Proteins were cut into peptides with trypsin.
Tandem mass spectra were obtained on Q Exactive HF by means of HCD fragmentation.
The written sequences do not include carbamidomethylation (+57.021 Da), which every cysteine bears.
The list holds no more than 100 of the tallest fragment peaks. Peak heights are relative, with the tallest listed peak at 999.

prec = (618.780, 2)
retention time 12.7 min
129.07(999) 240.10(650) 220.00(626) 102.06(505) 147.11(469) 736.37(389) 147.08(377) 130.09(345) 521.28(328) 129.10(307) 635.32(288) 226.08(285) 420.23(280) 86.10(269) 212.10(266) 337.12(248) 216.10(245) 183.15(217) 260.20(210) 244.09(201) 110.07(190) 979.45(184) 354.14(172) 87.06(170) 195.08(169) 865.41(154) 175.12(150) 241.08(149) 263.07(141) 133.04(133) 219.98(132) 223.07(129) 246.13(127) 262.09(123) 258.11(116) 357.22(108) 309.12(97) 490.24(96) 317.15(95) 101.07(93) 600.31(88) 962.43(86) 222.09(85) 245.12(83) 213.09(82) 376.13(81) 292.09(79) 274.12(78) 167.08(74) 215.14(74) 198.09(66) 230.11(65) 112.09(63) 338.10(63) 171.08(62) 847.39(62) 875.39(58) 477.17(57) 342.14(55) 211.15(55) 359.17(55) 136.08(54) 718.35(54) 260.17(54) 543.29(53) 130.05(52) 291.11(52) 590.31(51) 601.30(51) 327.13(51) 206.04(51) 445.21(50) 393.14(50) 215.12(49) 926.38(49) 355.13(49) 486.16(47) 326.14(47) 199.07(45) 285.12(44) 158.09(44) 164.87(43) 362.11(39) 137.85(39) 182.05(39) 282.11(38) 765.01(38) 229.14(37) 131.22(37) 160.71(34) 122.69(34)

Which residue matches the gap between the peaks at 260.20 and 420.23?
The residue mass of cysteine (C) with carbamidomethylation is 160.03, which matches the gap of 160.03.

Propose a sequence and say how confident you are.
EQNETNTCIK (very strong)

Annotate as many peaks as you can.
86.10 imm(L/I)
87.06 imm(N)
101.07 imm(Q)
102.06 a1
129.10 y1-H2O
130.09 y1-NH3
133.04 imm(C(cam))
147.11 y1
230.11 a2
240.10 b2-H2O
241.08 b2-NH3
258.11 b2
260.20 y2
317.15 TNT internal
354.14 b3-H2O
355.13 b3-NH3
376.13 NTC internal
420.23 y3
477.17 TNTC internal
521.28 y4
635.32 y5
718.35 y6-H2O
736.37 y6
865.41 y7
962.43 y8-NH3
979.45 y8

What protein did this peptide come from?
Acyl-CoA synthetase (PF3D7_0619500, C6KT35), residues 1301 to 1310.